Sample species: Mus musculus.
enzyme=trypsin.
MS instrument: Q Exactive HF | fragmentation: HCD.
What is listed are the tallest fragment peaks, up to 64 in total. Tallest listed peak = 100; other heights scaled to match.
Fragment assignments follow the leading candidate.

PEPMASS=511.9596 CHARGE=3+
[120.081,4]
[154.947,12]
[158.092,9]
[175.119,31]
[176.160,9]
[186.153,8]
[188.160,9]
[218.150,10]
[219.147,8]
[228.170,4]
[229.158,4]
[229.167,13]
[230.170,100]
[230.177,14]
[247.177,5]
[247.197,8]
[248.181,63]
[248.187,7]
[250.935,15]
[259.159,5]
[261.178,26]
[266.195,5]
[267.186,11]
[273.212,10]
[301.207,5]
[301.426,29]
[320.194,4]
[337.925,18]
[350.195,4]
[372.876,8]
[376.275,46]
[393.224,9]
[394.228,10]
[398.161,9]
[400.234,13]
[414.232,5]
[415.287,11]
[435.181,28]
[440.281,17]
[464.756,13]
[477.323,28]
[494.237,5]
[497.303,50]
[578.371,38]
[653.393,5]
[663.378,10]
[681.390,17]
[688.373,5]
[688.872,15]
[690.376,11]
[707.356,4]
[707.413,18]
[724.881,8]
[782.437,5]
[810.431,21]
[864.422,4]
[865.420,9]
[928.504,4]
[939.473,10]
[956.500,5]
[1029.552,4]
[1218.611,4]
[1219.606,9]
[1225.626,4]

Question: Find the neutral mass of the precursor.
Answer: Multiplying (m/z − 1.00728) by 3 gives a neutral mass of 1532.857 Da.

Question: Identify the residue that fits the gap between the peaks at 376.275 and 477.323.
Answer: The step is 101.048; threonine (T) has residue mass 101.048 and matches it.

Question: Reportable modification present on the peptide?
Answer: Yes. On the peptide: a TMT 6/10/11-plex tag on the N-terminus and a TMT 6/10/11-plex tag on K10.

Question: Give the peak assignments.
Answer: 376.275 is y1 +K(+229.16), 477.323 is y2 +T, 578.371 is y3 +T, 707.413 is y4 +E, 301.207 is b1 +(+229.16)-A, 229.158 is b2++ +R, 414.232 is b6++, 956.500 is b7 +E, 440.281 is b2-NH3, 497.303 is b3-NH3, 681.390 is b5-NH3, 810.431 is b6-NH3, 939.473 is b7-NH3, 273.212 is a1, 928.504 is a7, 230.170 is whole tag

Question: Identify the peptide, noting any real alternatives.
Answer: (+229.16)-ARGPSEETTK(+229.16)
Posterior probability: 99%
Competing matches: none in contention